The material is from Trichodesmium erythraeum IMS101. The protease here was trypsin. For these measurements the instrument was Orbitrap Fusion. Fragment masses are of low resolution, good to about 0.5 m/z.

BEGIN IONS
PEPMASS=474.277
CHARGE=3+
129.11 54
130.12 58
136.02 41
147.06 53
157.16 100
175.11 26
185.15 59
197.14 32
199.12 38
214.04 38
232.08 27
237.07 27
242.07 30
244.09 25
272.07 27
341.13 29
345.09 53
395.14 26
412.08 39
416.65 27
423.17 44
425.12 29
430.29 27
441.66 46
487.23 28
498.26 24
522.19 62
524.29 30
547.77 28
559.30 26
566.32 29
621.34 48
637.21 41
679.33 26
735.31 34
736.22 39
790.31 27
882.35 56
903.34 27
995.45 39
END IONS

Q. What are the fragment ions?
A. y1-18 (129.11) | y1 (147.06) | a2 (157.16) | b2 (185.15) | y4 (430.29) | y8^2+ (441.66) | b9-18^2+ (487.23) | y9^2+ (498.26) | y5 (559.30) | y6-17 (679.33) | y8 (882.35) | y9 (995.45)

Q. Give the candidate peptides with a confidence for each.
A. ALQIIGEHELAVK - confident